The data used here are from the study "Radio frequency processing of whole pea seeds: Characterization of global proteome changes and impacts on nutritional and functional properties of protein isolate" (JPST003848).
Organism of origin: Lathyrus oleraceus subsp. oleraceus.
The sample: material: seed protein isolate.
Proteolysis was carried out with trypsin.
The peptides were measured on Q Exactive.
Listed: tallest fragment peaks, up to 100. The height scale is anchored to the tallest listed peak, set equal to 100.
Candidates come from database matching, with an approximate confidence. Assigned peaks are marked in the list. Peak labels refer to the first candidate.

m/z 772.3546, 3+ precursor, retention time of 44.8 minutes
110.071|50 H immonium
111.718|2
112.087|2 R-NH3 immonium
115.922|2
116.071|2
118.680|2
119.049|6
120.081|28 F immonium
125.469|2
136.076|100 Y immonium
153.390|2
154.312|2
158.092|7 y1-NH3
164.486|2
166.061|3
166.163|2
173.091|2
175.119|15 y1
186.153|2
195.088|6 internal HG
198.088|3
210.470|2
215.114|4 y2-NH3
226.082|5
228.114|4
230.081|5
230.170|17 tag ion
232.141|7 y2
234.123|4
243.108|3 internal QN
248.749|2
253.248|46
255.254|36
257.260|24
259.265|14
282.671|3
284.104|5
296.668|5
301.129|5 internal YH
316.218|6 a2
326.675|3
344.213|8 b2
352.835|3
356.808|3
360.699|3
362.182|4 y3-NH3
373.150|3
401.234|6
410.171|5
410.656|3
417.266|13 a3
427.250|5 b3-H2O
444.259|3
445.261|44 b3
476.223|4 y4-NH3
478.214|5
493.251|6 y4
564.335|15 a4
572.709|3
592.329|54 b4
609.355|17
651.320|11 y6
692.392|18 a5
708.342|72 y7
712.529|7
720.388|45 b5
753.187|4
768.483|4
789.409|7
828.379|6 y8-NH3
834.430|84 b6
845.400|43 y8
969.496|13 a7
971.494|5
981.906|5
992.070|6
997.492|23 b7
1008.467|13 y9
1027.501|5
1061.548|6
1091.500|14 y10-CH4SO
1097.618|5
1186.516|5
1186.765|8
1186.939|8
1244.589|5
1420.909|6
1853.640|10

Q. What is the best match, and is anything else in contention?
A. {"[TMT6plex]-GGTFQNYYM[Oxidation]YHGGTNFGR": "99%"}